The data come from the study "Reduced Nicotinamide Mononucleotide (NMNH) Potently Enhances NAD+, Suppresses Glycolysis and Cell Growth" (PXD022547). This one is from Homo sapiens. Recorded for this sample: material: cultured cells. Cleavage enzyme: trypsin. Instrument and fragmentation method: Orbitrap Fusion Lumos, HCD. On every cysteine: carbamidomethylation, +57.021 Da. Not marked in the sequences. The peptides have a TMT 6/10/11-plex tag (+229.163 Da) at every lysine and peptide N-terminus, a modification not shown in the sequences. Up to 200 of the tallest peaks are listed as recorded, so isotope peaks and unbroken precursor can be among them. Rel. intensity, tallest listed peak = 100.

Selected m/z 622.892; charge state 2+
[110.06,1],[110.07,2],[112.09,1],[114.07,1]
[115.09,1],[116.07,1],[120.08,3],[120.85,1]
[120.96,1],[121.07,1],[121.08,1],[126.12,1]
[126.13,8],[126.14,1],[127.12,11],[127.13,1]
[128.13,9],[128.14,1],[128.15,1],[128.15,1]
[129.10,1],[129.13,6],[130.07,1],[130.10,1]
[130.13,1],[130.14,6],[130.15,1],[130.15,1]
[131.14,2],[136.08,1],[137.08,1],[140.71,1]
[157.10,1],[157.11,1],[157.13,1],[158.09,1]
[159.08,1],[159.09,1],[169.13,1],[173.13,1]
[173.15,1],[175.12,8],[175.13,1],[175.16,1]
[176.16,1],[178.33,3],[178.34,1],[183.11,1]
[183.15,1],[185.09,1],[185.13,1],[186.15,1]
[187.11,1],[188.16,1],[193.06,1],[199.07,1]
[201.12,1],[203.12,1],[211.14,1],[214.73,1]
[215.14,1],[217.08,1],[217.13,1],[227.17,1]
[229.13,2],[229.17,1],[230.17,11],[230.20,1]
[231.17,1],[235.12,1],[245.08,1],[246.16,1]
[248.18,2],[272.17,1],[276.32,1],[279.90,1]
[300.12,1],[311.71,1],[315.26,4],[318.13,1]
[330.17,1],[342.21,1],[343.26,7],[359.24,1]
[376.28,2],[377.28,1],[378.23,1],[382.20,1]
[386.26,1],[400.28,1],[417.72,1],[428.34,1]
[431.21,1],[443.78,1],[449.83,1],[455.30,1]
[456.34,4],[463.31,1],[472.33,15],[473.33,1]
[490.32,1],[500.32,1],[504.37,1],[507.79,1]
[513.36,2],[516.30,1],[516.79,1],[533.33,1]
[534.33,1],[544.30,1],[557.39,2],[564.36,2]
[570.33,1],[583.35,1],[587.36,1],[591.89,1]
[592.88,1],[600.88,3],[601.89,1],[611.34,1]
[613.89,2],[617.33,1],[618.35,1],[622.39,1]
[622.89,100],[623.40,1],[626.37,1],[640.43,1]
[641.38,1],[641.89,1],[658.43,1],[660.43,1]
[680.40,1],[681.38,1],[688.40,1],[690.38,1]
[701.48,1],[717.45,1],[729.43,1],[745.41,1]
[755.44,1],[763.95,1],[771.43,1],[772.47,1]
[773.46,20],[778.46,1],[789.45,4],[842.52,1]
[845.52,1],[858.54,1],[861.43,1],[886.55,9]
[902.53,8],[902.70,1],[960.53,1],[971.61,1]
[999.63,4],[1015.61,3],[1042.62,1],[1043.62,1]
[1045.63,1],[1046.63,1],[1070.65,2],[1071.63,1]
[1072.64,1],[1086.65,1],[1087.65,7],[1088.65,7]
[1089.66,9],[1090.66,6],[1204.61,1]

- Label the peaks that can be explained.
  175.12 [y1]; 246.16 [y2]; 359.24 [y3]; 472.33 [y4]; 587.36 [y5]; 688.40 [y6]; 789.45 [y7]; 902.53 [y8]; 343.26 [b1]; 456.34 [b2]; 557.39 [b3]; 658.43 [b4]; 773.46 [b5]; 886.55 [b6]; 999.63 [b7]; 157.11 [y1-H2O]; 158.09 [y1-NH3]; 229.13 [y2-NH3]; 342.21 [y3-NH3]; 455.30 [y4-NH3]; 570.33 [y5-NH3]; 771.43 [y7-H2O]; 640.43 [b4-H2O]; 315.26 [a1]; 428.34 [a2]; 613.89 [precursor-H2O^2+]; 622.89 [precursor^2+]; 157.13 [int LA-CO]; 185.13 [int LA]; 199.07 [int TD-H2O]; 215.14 [int IT]; 217.08 [int TD]; 227.17 [int LL]; 300.12 [int TTD-H2O]; 318.13 [int TTD]; 330.17 [int TDL]; 431.21 [int ITTD]; 112.09 [imm R-NH3]; 230.17 [whole tag]; 126.12 [tag reporter]; 126.13 [tag reporter]; 127.12 [tag reporter]; 127.13 [tag reporter]; 128.13 [tag reporter]; 129.13 [tag reporter]; 130.13 [tag reporter]; 130.14 [tag reporter]; 131.14 [tag reporter]; 231.17 [whole tag isotope]; 473.33 [y4 isotope]; 623.40 [precursor^2+ isotope]

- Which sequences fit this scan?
  LITTDLLAR
Probability: 0.99